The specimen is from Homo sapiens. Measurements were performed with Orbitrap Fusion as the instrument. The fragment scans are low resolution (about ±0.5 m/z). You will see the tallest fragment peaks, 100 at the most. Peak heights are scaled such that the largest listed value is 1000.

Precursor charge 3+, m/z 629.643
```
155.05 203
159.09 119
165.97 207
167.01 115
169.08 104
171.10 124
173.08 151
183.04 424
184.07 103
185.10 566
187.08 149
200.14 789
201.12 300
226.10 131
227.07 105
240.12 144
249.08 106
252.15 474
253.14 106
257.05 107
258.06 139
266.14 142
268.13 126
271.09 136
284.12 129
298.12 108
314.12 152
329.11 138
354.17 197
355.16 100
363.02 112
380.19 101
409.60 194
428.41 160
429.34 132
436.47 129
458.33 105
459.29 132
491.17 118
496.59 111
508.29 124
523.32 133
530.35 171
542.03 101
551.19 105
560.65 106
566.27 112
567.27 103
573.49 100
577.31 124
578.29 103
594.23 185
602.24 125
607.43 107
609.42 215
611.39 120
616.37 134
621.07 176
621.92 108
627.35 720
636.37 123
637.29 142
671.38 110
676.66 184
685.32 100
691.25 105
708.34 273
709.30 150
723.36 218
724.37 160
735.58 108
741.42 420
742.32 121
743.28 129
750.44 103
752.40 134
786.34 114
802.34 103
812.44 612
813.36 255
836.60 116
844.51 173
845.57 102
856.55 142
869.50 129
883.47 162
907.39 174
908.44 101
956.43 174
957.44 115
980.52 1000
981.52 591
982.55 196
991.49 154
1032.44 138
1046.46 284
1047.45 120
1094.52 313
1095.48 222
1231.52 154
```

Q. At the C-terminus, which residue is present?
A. R (arginine).

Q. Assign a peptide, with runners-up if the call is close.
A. AQAEQQHNPAANPTMIR(+10)
Certainty: 99%

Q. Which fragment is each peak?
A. 183.04 [b2-17]; 185.10 [y1]; 200.14 [b2]; 271.09 [b3]; 298.12 [y2]; 530.35 [y4]; 616.37 [y11(2+)]; 627.35 [y5]; 723.36 [y6-18]; 741.42 [y6]; 742.32 [y6+i]; 812.44 [y7]; 813.36 [y7+i]; 844.51 [y15(2+)]; 883.47 [y8]; 907.39 [b8]; 980.52 [y9]; 981.52 [y9+i]; 1094.52 [y10]; 1095.48 [y10+i]

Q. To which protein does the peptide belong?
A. CCR4-NOT transcription complex subunit 1 (CNOT1, A5YKK6), residues 1913 to 1929.